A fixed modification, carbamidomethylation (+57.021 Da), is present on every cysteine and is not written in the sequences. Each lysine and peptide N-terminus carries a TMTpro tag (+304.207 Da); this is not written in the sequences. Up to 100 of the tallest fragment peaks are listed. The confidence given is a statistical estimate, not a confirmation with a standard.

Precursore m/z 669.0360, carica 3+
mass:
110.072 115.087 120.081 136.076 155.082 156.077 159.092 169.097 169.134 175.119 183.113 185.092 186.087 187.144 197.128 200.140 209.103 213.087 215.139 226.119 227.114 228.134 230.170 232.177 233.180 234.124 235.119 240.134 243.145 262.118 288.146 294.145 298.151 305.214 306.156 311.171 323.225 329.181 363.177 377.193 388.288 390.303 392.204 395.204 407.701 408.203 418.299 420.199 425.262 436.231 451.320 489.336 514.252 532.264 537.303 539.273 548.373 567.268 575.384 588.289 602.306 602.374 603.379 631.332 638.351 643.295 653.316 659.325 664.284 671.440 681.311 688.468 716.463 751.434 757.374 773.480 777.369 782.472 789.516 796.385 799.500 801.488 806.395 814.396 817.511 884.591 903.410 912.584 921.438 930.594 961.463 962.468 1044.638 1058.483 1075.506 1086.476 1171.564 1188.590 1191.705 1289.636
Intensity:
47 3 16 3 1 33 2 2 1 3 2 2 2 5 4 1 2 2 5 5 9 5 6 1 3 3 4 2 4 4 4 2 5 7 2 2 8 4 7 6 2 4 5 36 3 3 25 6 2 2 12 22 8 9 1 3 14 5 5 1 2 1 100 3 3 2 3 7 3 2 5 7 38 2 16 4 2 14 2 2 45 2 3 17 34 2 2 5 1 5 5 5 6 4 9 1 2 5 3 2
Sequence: LANITLNFGPQHPAAH
Confidence in the match: 0.99
Alternative assignments: none found
Mods: only the fixed ones
Monoisotopic mass: 2004.0866 Da
Explained intensity: 78%
Cleavages seen: 14 of 15
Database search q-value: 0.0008
Source protein: NADH dehydrogenase [ubiquinone] iron-sulfur protein 2, mitochondrial (NDUFS2, A0A9F2KV97)
Protein positions: 72-87
Species: Python bivittatus
Observed mass: 2004.086 Da
Termini: one end was not made by the enzyme
Order taken from the database: P10-Q11
Interpreted peaks: imm. H (110.072), imm. F (120.081), int. GP (155.082), y1 (156.077), int. PA (169.097), int. AN (186.087), int. IT-CO (187.144), int. IT-H2O (197.128), int. NI-CO (200.140), y2-H2O (209.103), int. IT (215.139), int. PQ (226.119), y2 (227.114), int. NI (228.134), int. NF-CO (234.124), int. HP (235.119), int. PAA (240.134), int. NF (262.118), y3 (298.151), intact tag (305.214), int. HPA (306.156), int. NIT-H2O (311.171), int. NIT (329.181), int. PQH (363.177), y4-H2O (377.193), a1 (390.303), y4 (395.204), y8²⁺ (407.701), b1 (418.299), int. GPQH (420.199), b2 (489.336), y5 (532.264), a3 (575.384), int. PQHPAA (602.306), b3 (603.379), y6-NH3 (643.295), a4 (688.468), b4 (716.463), y7 (757.374), a5 (789.516), b5-H2O (799.500), y8 (814.396), b5 (817.511), b6-H2O (912.584), b6 (930.594), y9 (961.463), y9 isotope (962.468), b7 (1044.638), y10-NH3 (1058.483), y10 (1075.506), y11-NH3 (1171.564), y11 (1188.590), b8 (1191.705), y12 (1289.636)

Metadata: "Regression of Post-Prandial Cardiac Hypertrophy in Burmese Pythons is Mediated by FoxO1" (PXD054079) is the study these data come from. The biological material was derived from Python bivittatus. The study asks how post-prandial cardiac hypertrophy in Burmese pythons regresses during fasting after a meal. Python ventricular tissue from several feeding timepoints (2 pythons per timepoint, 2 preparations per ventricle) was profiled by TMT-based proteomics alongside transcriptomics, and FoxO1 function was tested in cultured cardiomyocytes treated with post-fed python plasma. Recorded for this sample: material: heart ventricle tissue; mixed: pooled feeding timepoints (TMT multiplex). The peptides result from digestion with trypsin. For these measurements the instrument was Q Exactive HF-X. Fragment peaks have been charge-reduced to 1+ wherever their charge could be determined.